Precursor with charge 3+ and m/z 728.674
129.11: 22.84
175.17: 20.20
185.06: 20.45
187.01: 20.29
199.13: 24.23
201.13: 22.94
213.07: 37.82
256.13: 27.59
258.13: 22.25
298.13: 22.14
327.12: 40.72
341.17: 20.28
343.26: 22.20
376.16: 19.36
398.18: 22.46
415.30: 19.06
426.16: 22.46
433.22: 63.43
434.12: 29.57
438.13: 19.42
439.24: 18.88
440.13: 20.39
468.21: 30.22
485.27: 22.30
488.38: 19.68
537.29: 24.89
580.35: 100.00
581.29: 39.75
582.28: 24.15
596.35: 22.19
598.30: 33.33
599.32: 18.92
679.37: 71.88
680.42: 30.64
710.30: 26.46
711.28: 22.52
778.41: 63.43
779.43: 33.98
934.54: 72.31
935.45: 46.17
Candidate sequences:
1) GMS(+79.97)LNLEPDNVGVVVFGNDK | 99%
Formula: C91H147N24O34PS; Share of listed intensity explained: 50%; Bonds covered: 6 of 19; Source protein: ATP synthase F(1) complex subunit alpha, mitochondrial (Atp5f1a, Q03265); Location: 104-123; Organism: Mus musculus; Order not shown by the fragments: G1-V11, G12-V13, N18-K20
Fragment annotation:
376.16	y3 +NDK
433.22	y4 +G
580.35	y5 +F
679.37	y6 +V
778.41	y7 +V
934.54	y9 +GV
129.11	y1-H2O
415.30	y4-H2O
258.13	b3-H3PO4
485.27	b5-H3PO4
598.30	b6-H3PO4
581.29	y5 13C
779.43	y7 13C
935.45	y9 13C

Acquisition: The material is from Mus musculus. Instrument: Orbitrap Fusion Lumos. The fragment scans are low resolution (about ±0.5 m/z).